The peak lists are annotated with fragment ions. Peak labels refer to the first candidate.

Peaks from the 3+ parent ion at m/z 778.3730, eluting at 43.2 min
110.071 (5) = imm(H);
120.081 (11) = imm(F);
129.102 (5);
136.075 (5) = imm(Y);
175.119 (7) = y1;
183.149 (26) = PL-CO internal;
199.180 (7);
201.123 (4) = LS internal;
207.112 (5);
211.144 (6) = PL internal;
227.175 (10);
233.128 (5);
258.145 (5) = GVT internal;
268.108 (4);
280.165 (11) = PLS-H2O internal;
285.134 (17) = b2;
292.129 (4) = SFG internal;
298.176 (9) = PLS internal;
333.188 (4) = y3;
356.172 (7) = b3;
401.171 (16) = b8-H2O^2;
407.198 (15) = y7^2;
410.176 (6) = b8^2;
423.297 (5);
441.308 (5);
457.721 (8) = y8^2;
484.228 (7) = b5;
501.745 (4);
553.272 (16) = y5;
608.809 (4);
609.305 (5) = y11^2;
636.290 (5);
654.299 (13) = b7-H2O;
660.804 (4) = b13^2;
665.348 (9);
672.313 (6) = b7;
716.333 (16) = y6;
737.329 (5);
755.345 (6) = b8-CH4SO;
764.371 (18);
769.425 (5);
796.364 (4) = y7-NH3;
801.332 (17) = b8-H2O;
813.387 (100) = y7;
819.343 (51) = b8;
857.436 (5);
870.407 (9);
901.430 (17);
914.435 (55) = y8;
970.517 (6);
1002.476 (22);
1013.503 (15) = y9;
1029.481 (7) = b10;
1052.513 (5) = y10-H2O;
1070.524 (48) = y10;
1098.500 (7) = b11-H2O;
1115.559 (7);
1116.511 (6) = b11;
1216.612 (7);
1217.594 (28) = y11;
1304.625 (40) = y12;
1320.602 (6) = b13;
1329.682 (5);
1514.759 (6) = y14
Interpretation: FHAGASTM(+15.99)PLSFGVTPYGYASR
Assignment confidence: 99%
Modified residues: oxidation on M8 | Formula: C106H153N27O31S | Calculated mass: 2332.0947 Da | Mass error: +1.1 ppm | Explained intensity: 78% | Cleavages seen: 15 of 21 | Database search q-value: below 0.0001 | Source protein: Myomesin-1 (MYOM1, P52179) | Protein positions: 381-402
Probably co-isolated: LILTLTHGTAVC(+57.02)TR, charge 2, m/z 778.43; its peaks: b2 227.18, b4 441.31, y7 764.37, y8 901.43, y9 1002.48, y10 1115.56, y11 1216.61

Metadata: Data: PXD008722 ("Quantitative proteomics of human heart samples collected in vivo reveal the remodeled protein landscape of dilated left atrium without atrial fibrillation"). This sample is of Homo sapiens origin. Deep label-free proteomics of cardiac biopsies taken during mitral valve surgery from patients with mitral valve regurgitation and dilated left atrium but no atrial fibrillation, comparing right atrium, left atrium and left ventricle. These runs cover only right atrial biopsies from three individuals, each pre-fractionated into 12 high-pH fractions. Sample conditions: material: right atrium biopsy; clinical group: mitral valve regurgitation; fraction: 6. Enzyme: trypsin. Note that the data were acquired on Q Exactive with HCD fragmentation.